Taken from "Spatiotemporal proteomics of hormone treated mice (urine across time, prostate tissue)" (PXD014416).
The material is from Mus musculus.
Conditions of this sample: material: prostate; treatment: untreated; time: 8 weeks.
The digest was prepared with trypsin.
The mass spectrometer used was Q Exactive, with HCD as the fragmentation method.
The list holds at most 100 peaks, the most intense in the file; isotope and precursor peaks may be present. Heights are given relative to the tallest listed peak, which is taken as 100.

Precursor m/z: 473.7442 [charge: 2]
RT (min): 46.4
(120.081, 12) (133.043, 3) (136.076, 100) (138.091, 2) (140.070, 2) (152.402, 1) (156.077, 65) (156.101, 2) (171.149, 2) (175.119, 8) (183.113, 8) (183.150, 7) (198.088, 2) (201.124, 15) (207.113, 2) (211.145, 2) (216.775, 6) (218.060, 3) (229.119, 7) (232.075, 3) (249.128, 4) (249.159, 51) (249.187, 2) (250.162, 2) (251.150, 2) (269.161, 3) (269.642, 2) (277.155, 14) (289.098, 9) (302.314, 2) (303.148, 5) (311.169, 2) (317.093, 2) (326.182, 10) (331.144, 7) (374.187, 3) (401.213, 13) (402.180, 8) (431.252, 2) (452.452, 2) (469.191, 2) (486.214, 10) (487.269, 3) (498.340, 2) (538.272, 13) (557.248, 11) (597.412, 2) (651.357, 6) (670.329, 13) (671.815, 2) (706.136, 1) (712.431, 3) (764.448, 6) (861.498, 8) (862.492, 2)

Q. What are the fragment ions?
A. {"156.077": "y1 +H", "269.161": "y2 +I", "326.182": "y3 +G", "486.214": "y4 +C[+57.0215]", "557.248": "y5 +A", "670.329": "y6 +L", "277.155": "b2 +LY", "251.150": "y2-H2O", "249.159": "a2", "218.060": "internal C[+57.0215]G", "232.075": "internal AC[+57.0215]", "289.098": "internal AC[+57.0215]G", "331.144": "internal C[+57.0215]GI", "402.180": "internal LAC[+57.0215]G", "133.043": "imm C(cam)", "136.076": "imm Y", "250.162": "a2 13C"}

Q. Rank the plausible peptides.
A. LYLAC[+57.0215]GIH
ID confidence: 99%
Also possible: -

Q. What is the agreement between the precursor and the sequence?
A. Error in ppm: -0.4 (calculated m/z 473.7444).

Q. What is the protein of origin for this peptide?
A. Renin-1 (Ren1, P06281), residues 118 to 125; number of other genes with the same peptide: 1.

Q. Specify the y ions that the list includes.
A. y1, y2, y3, y4, y5 and y6.